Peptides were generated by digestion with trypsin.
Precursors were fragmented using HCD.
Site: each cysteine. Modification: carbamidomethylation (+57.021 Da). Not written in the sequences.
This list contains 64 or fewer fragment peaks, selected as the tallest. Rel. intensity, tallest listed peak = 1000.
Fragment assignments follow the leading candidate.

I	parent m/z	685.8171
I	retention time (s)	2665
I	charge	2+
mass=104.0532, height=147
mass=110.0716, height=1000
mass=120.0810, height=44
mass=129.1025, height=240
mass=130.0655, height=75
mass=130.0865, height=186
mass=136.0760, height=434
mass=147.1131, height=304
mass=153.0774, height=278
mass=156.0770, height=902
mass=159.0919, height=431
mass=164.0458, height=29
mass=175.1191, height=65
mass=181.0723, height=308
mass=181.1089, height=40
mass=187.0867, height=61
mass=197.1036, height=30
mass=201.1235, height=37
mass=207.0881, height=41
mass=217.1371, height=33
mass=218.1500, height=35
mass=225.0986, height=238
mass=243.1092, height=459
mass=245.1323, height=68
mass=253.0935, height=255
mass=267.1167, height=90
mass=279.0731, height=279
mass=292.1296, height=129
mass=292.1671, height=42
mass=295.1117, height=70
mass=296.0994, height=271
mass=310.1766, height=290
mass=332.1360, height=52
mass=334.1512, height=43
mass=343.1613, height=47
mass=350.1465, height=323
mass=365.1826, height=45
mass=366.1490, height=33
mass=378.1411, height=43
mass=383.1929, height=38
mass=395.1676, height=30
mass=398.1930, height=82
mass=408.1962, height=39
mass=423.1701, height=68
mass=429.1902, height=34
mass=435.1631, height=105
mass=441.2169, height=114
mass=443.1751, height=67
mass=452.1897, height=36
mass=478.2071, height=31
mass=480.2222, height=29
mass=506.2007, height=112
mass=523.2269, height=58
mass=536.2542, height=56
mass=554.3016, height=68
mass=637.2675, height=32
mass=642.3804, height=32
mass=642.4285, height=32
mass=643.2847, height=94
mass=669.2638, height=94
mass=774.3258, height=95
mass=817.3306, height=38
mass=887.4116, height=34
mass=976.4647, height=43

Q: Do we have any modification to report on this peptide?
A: Yes, list carbamylation on the N-terminus.

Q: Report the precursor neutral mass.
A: A neutral mass of 1369.620 Da follows from (m/z − 1.00728) × 2.

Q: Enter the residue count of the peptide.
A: Length: 11 residues.

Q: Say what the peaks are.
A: y1 +K at 147.1131 | y2 +Y at 310.1766 | y3 +M at 441.2169 | y4 +L at 554.3016 | y8 at 976.4647 | b1 +[+43.0058]-H at 181.0723 | b2 +D at 296.0994 | b3 +V at 395.1676 | b4 +G at 452.1897 | b5 +A at 523.2269 | b7 +YM at 817.3306 | y1-H2O at 129.1025 | y1-NH3 at 130.0865 | y2-H2O at 292.1671 | y8-NH3 2+ at 480.2222 | a1 at 153.0774 | internal ML-CO at 217.1371 | internal ML at 245.1323 | internal YM-CO at 267.1167 | internal GAY at 292.1296 | internal YM at 295.1117 | internal DVGA at 343.1613 | internal AYM at 366.1490 | internal YML at 408.1962 | internal GAYM at 423.1701 | Imm-M at 104.0532 | Imm-H at 110.0716 | Imm-Y at 136.0760

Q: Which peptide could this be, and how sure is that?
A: [+43.0058]-HDVGAYMLMYK (firm, 99%)